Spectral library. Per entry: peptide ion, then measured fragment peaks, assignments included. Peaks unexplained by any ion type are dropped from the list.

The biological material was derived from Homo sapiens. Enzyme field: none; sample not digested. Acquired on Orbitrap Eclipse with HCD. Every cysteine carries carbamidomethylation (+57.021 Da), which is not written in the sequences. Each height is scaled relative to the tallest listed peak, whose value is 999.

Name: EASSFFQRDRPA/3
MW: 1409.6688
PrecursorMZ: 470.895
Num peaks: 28
120.080 368 immonium F
147.075 93 int. SS-28
157.060 47 int. SS-18
173.091 147 a2
175.070 43 int. SS
183.075 154 b2-18
187.107 114 y2
201.086 24 b2
207.112 134 int. SF-28
235.107 39 int. SF
270.109 54 b3-18
276.133 30 int. FQ
307.672 34 y5^2
343.209 116 y3
363.188 20 y6-17^2
371.700 94 y6^2
436.725 35 y7-17^2
445.236 593 y7^2
458.232 63 y4
510.259 41 y8-17^2
518.771 776 y8^2
553.276 81 y9-18^2
562.287 737 y9^2
596.796 87 y10-18^2
605.803 999 y10^2
641.321 120 y11^2
725.368 107 y6-17
872.438 115 y7-17
ID confidence: 0.99

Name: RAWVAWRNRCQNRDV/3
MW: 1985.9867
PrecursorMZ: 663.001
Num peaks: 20
159.090 299 immonium W
211.118 92 b2-17
397.198 39 b3-17
414.225 79 b3
463.756 57 b7^2
485.297 68 a4
496.262 72 b4-17
513.292 96 b4
520.785 45 b8^2
584.333 144 b5
590.322 52 b9-17^2
598.831 73 b9^2
613.303 65 y5-18
657.001 107 prec-18^3
657.329 999 prec-17^3
729.336 40 y11-17^2
791.361 113 y6
799.901 82 b12^2
907.443 76 y14-17^2
1044.480 53 y8-17
ID confidence: 0.99

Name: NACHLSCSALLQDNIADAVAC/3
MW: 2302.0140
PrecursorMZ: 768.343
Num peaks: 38
133.042 170 immonium C(cam)
158.092 27 a2
179.048 999 y1
187.069 39 int. AD
223.156 60 int. HL-28
230.077 60 int. DN
242.150 60 int. LQ
244.092 42 int. QD
250.086 751 y2
251.151 125 int. HL
258.110 40 int. ADA
343.163 39 int. DNI
357.175 96 int. LQD
455.183 28 a4
465.680 26 b8^2
471.224 72 int. LQDN
483.184 72 b4
492.194 54 b9-18^2
501.205 98 b9^2
557.749 78 b10^2
579.229 28 b5-17
596.261 137 b5
614.289 57 b11^2
683.296 81 b6
840.395 38 b15-18^2
840.876 33 b15-17^2
843.337 38 b7
849.389 128 b15^2
912.357 73 b8-18
930.352 70 b8
933.917 40 b17-17^2
942.432 74 b17^2
969.446 46 b18-17^2
983.381 166 b9-18
1001.389 277 b9
1114.477 411 b10
1227.556 180 b11
1355.609 69 b12
ID confidence: 0.99